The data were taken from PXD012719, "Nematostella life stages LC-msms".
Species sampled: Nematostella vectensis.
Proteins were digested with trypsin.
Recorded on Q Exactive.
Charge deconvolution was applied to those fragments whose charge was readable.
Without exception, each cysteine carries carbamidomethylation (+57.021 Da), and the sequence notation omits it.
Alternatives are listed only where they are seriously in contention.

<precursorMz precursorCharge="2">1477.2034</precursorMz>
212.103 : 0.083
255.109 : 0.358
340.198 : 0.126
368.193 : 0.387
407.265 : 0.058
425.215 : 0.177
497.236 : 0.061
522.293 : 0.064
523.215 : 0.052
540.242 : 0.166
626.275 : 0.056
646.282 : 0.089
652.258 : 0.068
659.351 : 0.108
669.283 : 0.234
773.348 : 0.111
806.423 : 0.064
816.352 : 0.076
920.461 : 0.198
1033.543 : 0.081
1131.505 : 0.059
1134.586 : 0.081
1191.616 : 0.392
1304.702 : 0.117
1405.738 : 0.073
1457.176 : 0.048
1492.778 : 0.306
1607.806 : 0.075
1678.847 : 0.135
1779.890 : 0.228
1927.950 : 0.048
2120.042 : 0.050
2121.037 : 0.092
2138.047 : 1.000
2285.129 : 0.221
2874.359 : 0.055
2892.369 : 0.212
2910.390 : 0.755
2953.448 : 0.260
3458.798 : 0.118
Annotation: y3 at 407.27; y4 at 522.29; y5 at 659.35; y6 at 806.42; y7 at 920.46; y8 at 1033.54; y9 at 1134.59; y10 at 1191.62; y11 at 1304.70; y12 at 1405.74; y13 at 1492.78; y14 at 1607.81; y15 at 1678.85; y16 at 1779.89; y19 at 2138.05; y20 at 2285.13; b2 at 255.11; b3 at 368.19; b4 at 425.22; b5 at 540.24; b6 at 669.28; b7 at 816.35; y19-H2O at 2120.04; y19-NH3 at 2121.04; b5-NH3 at 523.22; b6-NH3 at 652.26; a3 at 340.20; internal PN at 212.10; internal PNFTAD at 646.28
First choice: (carb)-PNLGDEFPNFTADSTIGTINFHDFIK
Conf.: 90%
Chemical formula: C134H193N33O43; Calculated mass: 2952.3930 Da; Backbone bonds with an ion: 20 of 25; Organism: Nematostella vectensis; Precursor neutral mass: 2952.392 Da; Residues whose order the peaks leave open: P1-N2, P8-F10, F24-K26